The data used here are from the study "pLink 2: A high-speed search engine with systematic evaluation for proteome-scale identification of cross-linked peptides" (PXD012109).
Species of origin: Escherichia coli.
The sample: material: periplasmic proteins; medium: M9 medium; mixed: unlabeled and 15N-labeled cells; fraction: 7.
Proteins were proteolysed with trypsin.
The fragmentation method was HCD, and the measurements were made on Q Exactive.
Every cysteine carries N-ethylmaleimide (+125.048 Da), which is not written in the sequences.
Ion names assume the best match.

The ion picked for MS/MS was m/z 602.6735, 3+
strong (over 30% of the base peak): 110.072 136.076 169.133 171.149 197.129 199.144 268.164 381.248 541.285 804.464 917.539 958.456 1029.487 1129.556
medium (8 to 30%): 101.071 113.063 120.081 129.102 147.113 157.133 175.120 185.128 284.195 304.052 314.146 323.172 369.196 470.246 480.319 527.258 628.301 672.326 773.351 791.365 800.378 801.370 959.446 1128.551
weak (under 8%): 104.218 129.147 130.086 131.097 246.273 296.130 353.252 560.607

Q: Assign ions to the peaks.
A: 175.12 = y1 +R; 369.20 = y3 +GH; 470.25 = y4 +T; 541.29 = y5 +A; 672.33 = y6 +M; 800.38 = y7 +Q; 958.46 = y9 +GT; 1029.49 = y10 +A; 1128.55 = y11 +V; 199.14 = b2 +VV; 171.15 = a2; 268.16 = PVA internal; 284.20 = VAL internal; 381.25 = PVAL internal; 480.32 = PVALV internal; 101.07 = immonium Q; 110.07 = immonium H

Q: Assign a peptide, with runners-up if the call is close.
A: VVPVALVVAGTQMATGHR (confident)

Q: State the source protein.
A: Uncharacterized lipoprotein YdcL (ydcL, P64452), residues 141 to 158.

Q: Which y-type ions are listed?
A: y1, y3, y4, y5, y6, y7, y9, y10 and y11.